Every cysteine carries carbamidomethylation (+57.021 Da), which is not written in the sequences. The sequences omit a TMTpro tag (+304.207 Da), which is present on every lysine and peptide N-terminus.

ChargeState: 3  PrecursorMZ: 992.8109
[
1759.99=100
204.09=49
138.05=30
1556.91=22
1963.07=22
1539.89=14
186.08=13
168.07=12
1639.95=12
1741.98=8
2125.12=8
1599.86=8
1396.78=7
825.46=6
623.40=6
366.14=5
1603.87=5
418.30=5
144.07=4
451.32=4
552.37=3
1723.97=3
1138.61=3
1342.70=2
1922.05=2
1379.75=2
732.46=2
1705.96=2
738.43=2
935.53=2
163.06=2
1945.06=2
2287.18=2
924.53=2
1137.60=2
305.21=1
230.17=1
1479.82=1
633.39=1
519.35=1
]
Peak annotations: 451.32 is y(1); 552.37 is y(2); 623.40 is y(3); 738.43 is y(4); 825.46 is y(5); 924.53 is y(6); 418.30 is b(1); 519.35 is b(2); 633.39 is b(3); 732.46 is b(4); 138.05 is ox HexNAc fragment; 144.07 is ox HexNAc fragment; 168.07 is ox HexNAc-2H2O; 186.08 is ox HexNAc-H2O; 204.09 is ox HexNAc; 366.14 is ox HexHexNAc; 1556.91 is Y0; 1759.99 is Y1; 1963.07 is Y2; 2125.12 is Y3; 2287.18 is Y4; 305.21 is whole tag
Candidates:
1) ITN[Glycan:HexNAc3Hex5]VSDATK | good
Mods: an N-glycan of composition HexNAc3Hex5 on N3; Monoisotopic mass: 2975.4089 Da; Matched intensity: 79%; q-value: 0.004; Order not fixed by the main ion series: none

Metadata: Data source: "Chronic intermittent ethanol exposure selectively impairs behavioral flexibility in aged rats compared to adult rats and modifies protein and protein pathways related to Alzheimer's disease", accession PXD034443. The sample was prepared from Rattus norvegicus. Proteins were cut into peptides with trypsin. Instrument = Q Exactive HF.